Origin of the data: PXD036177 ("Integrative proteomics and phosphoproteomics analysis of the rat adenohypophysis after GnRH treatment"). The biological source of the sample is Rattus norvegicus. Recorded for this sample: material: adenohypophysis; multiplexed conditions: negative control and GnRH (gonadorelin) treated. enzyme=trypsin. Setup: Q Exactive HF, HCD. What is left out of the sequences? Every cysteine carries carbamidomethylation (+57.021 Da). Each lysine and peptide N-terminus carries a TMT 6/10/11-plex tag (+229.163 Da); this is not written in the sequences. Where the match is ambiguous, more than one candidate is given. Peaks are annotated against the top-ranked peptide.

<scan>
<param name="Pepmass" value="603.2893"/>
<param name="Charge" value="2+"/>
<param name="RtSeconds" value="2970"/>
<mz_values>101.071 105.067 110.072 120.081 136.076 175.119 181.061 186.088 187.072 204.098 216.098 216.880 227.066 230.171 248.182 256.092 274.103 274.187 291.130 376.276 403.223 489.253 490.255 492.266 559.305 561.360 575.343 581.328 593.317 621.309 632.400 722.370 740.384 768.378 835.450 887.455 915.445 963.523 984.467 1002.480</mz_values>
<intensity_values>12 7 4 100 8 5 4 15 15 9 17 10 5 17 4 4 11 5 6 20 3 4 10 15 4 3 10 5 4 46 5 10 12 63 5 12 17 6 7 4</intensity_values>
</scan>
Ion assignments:
| m/z | ion |
|---|---|
| 204.098 | y2 |
| 291.130 | y3 |
| 492.266 | b2 |
| 621.309 | b3 |
| 768.378 | b4 |
| 915.445 | b5 |
| 1002.480 | b6 |
| 186.088 | y2-H2O |
| 187.072 | y2-NH3 |
| 274.103 | y3-NH3 |
| 984.467 | b6-H2O |
| 593.317 | a3 |
| 740.384 | a4 |
| 887.455 | a5 |
| 216.098 | int SQ |
| 101.071 | imm(Q) |
| 120.081 | imm(F) |
| 230.171 | intact tag |
Interpretation: FDEFFSQG
Confidence: 99%
Intensity explained: 73%
Termini: one end was not made by the enzyme